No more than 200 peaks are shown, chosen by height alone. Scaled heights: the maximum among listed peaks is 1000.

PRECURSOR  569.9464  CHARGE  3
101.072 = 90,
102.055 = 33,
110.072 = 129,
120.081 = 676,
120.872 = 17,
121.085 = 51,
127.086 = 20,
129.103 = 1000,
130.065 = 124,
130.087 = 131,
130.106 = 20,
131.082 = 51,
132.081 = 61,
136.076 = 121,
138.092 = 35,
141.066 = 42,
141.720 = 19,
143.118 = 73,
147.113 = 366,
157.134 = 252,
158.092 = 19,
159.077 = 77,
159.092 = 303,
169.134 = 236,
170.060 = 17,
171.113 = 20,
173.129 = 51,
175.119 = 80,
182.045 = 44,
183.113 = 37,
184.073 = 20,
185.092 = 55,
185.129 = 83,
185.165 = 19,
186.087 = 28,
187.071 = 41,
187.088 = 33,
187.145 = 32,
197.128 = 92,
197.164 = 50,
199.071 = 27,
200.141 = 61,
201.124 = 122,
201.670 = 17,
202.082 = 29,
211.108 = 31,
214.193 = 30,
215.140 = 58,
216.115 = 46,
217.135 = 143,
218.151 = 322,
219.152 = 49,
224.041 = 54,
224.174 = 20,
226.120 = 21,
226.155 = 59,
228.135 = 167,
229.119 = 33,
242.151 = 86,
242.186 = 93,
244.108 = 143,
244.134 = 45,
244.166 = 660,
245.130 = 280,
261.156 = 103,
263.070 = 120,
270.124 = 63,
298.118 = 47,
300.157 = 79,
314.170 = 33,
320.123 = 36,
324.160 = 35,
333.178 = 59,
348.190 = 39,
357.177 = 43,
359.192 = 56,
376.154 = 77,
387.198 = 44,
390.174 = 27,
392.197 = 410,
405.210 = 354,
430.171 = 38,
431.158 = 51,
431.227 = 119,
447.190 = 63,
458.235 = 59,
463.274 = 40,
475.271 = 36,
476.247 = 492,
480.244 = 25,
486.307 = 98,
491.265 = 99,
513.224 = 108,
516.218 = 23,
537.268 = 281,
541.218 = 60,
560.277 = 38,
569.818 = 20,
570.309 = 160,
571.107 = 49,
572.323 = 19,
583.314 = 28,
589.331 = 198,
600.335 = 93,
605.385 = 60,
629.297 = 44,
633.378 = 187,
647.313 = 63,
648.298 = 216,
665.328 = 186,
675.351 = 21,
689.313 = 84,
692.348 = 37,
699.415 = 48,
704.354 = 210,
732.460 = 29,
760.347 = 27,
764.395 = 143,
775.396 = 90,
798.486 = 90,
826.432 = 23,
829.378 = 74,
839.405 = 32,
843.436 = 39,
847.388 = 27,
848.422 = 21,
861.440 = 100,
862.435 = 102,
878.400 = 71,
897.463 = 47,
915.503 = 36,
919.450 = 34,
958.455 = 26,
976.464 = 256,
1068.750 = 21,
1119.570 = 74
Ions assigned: 147.113 -> y(1) +K; 218.151 -> y(2) +A; 333.178 -> y(3) +D; 480.244 -> y(4) +F; 537.268 -> y(5) +G; 665.328 -> y(6) +Q; 764.395 -> y(7) +V; 861.440 -> y(8) +P; 431.227 -> y(8)^2+; 185.129 -> b(2) +AL; 300.157 -> b(3) +D; 447.190 -> b(4) +M(+15.99); 560.277 -> b(5) +L; 689.313 -> b(6) +E; 760.347 -> b(7) +A; 847.388 -> b(8) +S; 129.103 -> y(1)-18; 130.087 -> y(1)-17; 200.141 -> y(2)-18; 201.124 -> y(2)-17; 647.313 -> y(6)-18; 648.298 -> y(6)-17; 324.160 -> y(6)-18^2+; 843.436 -> y(8)-18; 829.378 -> b(8)-18; 157.134 -> a(2); 314.170 -> int. LEA; 320.123 -> int. GFD; 376.154 -> int. LDM(+15.99); 101.072 -> immonium Q; 102.055 -> immonium E; 120.081 -> immonium F; 121.085 -> immonium F M+1; 130.106 -> y(1)-18 M+1; 219.152 -> y(2) M+1
ID: ALDM(+15.99)LEASPVQGFDAK
Confidence in the match: near certain
Next best: none in contention
Modified residues: oxidation on M4
Calculated monoisotopic mass: 1706.8185 Da
Mass error: -0.7 ppm
Intensity explained: 37%
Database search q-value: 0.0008
Protein: Malate dehydrogenase (mdh, P49814)
Protein positions: 48-63
Observed mass: 1706.817 Da
Stretches of unproven order: A1-L2

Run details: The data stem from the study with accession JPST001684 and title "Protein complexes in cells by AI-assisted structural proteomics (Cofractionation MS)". Species sampled: Bacillus subtilis subsp. subtilis str. 168. Recorded for this sample: strain: 168. Cleaved with trypsin. Measured on Q Exactive.